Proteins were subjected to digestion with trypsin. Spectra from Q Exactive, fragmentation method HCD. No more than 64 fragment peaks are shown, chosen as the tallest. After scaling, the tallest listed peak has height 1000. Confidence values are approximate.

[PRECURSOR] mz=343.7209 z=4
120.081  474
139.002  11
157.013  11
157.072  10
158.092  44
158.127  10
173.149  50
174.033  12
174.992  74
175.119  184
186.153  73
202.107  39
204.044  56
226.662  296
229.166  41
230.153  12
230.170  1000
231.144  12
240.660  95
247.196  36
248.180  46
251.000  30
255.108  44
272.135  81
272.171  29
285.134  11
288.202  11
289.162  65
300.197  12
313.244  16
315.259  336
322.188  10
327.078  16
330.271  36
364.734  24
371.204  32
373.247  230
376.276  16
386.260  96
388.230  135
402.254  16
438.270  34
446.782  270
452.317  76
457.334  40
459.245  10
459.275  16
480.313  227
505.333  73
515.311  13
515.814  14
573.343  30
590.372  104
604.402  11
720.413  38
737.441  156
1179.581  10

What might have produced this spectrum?
(tmt)-IHFK(tmt)VNR
Chance of being right: 99%

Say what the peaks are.
y1 (175.119); y2 (289.162); y3 (388.230); y4^2+ (373.247); y5^2+ (446.782); y6^2+ (515.311); b2 (480.313); b2^2+ (240.660); y1-NH3 (158.092); y2-NH3 (272.135); y3-NH3 (371.204); y4-NH3^2+ (364.734); y5-NH3^2+ (438.270); b6-H2O^2+ (590.372); a1 (315.259); a2 (452.317); HF internal (285.134); K(tmt)V internal (457.334); FK(tmt) internal (505.333); FK(tmt)V internal (604.402); immonium F (120.081); whole tag (230.170); y6^2+ iso1 (515.814)

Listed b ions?
b2.

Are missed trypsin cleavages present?
It contains 1, located after K4.